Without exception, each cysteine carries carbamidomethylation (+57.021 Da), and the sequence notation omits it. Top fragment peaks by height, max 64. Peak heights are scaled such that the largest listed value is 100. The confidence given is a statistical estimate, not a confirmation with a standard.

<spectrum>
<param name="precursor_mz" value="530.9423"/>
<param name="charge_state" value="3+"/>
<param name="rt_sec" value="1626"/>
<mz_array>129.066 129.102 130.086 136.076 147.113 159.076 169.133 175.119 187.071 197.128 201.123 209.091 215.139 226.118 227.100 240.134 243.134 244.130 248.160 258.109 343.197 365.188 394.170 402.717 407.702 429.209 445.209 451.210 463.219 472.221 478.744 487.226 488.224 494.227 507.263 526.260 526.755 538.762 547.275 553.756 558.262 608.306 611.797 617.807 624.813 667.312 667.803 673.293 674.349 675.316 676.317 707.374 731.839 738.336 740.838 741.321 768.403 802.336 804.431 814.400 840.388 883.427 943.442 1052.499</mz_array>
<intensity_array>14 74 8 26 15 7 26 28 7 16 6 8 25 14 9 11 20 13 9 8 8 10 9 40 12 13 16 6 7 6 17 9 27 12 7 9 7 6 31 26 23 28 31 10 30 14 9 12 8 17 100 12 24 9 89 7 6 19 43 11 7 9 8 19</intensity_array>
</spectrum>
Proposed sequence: KDVPVN[+0.9840]DAFRAETK
Chance of being right: 0.70
Competing matches: none close
Neutral mass: 1589.805 Da
Fragment matches:
129.102,y1-18
130.086,y1-17
147.113,y1
226.118,b2-18
227.100,b2-17
244.130,b2
248.160,y2
343.197,b3
402.717,y7-18^2+
526.755,y9^2+
624.813,y11^2+
674.349,y12^2+
804.431,y7-18
1052.499,y9

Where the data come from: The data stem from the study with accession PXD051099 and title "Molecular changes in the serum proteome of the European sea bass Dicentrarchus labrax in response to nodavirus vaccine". The sample was sourced from Dicentrarchus labrax. The sample: material: blood serum. The proteins were cleaved with trypsin. Data acquired on Orbitrap Exploris 480.